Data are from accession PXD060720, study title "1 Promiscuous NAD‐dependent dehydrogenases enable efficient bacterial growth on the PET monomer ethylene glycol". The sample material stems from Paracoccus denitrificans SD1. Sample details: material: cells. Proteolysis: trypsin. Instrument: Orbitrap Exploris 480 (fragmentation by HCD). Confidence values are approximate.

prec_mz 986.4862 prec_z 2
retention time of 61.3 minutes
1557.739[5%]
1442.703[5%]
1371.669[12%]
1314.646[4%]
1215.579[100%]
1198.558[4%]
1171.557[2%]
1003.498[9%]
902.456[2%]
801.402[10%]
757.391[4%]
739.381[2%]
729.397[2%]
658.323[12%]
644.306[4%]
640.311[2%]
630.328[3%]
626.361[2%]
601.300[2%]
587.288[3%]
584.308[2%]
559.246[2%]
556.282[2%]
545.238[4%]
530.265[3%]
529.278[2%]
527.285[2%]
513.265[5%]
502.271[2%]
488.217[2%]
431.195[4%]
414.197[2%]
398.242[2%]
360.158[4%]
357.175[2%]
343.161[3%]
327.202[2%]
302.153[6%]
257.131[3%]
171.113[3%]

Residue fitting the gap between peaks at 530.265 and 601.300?
Observed 71.035, residue mass 71.037, matched to alanine (A).

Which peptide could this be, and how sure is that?
VAMLDAGVPDTTPAMNVNR
Match probability: 0.99

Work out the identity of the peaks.
  171.113 b2
  302.153 b3
  343.161 internal-DAGV
  357.175 internal-LDAG
  360.158 internal-MLD
  431.195 internal-AMLD
  502.271 y4
  530.265 b5
  601.300 b6
  630.328 a7
  640.311 b7-H2O
  658.323 b7
  729.397 a8
  739.381 b8-H2O
  757.391 b8
  801.402 y7
  902.456 y8
  1003.498 y9
  1171.557 b12
  1198.558 y11-NH3
  1215.579 y11
  1314.646 y12
  1371.669 y13
  1442.703 y14
  1557.739 y15

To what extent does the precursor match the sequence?
Calc. m/z 986.4850, error +1.2 ppm.

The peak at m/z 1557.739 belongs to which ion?
The ion at m/z 1557.739 is y15, corresponding to the last 15 residues (DAGVPDTTPAMNVNR), charge 1+.